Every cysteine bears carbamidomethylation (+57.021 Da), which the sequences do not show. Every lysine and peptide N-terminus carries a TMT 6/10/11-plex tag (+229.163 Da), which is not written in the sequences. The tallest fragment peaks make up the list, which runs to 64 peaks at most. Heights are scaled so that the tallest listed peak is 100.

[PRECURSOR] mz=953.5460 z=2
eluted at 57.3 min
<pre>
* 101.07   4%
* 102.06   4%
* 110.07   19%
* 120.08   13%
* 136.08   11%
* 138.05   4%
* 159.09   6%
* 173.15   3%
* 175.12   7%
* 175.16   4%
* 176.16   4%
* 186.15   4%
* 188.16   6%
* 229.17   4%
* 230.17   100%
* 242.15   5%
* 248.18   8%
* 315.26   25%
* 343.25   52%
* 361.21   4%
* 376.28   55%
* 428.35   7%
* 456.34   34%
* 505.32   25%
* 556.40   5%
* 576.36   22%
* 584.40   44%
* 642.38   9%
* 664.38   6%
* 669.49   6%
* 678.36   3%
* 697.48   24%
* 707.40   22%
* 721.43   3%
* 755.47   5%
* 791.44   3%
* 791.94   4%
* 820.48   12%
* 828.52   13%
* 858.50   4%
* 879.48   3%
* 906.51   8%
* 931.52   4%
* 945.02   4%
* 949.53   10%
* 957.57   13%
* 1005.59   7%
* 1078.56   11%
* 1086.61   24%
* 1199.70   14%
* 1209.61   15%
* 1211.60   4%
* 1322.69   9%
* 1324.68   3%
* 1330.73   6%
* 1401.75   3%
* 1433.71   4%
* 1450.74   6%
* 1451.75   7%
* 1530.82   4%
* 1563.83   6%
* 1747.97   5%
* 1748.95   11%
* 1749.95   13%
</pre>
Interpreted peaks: y1 +K (376.28); y2 +E (505.32); y3 +A (576.36); y4 +M (707.40); y5 +I (820.48); y6 +E (949.53); y7 +E (1078.56); y8 +M (1209.61); y9 +L (1322.69); y10 +Q (1450.74); y11 +I (1563.83); b1 +L (343.25); b2 +I (456.34); b3 +Q (584.40); b4 +L (697.48); b5 +M (828.52); b6 +E (957.57); b7 +E (1086.61); b8 +I (1199.70); b9 +M (1330.73); b11 +AE (1530.82); y6-H2O (931.52); y10-NH3 (1433.71); a1 (315.26); a2 (428.35); a3 (556.40); a4 (669.49); precursor-NH3 2+ (945.02); internal IQ (242.15); imm. Q (101.07); imm. E (102.06); whole tag (230.17); y10 isotope (1451.75)
Shortlist:
#1 LIQLMEEIMAEK, 99%
PTMs: only the fixed ones
Cleavages seen: 11 of 11

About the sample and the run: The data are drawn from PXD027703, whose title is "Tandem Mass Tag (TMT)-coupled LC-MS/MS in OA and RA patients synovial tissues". Source organism: Homo sapiens. Digest: trypsin. Recorded with HCD fragmentation (instrument: Q Exactive).